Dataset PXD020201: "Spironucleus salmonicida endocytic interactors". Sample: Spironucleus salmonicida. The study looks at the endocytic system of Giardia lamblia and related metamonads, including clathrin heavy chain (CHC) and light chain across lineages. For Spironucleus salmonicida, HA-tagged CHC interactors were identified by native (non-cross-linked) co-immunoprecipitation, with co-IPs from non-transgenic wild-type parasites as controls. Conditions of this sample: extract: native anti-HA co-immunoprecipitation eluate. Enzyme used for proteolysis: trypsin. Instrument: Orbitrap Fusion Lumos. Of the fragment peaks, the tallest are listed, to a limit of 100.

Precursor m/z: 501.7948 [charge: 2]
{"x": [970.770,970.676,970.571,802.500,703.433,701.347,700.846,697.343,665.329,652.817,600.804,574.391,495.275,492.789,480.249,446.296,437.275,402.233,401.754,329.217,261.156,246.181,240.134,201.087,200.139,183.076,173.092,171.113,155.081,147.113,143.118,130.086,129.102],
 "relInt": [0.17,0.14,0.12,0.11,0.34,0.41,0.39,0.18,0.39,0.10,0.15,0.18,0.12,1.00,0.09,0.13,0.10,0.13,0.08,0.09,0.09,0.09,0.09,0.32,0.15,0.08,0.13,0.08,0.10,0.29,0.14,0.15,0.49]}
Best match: EAVEKTVVK
Estimated probability: 99%
Competing matches: none in contention
PTMs: none
Chemical formula: C44H79N11O15
Matched intensity: 57%
Bond coverage: 7 of 8
Organism: Spironucleus salmonicida
Precursor neutral mass: 1001.575 Da
Residues the ladder does not order: T6-V7
Ion assignments:
- parent-H2O++, 492.789
- y1-H2O, 129.102
- y6, 703.433
- b2, 201.087
- y1, 147.113
- y5, 574.391
- y1-NH3, 130.086
- internal-AV-CO, 143.118
- a2, 173.092
- y4, 446.296
- y7, 802.500
- y8++, 437.275
- y2, 246.181
- internal-KTV, 329.217
- y7++, 401.754
- b2-H2O, 183.076
- internal-AV, 171.113